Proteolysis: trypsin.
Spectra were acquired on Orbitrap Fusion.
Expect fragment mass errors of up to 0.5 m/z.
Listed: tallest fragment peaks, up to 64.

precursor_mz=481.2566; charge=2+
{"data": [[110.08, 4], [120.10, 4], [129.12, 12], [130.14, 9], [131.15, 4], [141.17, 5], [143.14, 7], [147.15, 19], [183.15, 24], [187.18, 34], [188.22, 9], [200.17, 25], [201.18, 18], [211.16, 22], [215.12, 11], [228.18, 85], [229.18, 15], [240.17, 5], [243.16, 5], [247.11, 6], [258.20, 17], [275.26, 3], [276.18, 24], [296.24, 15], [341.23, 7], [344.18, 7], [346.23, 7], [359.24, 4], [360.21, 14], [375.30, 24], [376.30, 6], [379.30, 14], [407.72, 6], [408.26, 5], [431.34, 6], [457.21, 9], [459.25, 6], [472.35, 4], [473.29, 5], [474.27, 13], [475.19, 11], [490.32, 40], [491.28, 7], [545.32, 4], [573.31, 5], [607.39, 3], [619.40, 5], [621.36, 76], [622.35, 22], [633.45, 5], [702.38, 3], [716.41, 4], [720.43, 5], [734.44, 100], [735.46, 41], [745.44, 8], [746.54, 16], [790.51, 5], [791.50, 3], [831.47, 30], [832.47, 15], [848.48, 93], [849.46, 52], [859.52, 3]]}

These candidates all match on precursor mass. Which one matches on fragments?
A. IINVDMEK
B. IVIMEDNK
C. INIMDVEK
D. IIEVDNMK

C

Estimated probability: 99%
Marked peaks:
* 147.15 = y1
* 276.18 = y2
* 375.30 = y3
* 490.32 = y4
* 621.36 = y5
* 734.44 = y6
* 848.48 = y7
* 228.18 = b2
* 341.23 = b3
* 129.12 = y1-H2O
* 258.20 = y2-H2O
* 473.29 = y4-NH3
* 716.41 = y6-H2O
* 831.47 = y7-NH3
* 211.16 = b2-NH3
* 200.17 = a2
* 376.30 = y3 M+1
* 491.28 = y4 M+1
* 622.35 = y5 M+1
* 735.46 = y6 M+1
* 832.47 = y7-NH3 M+1
* 849.46 = y7 M+1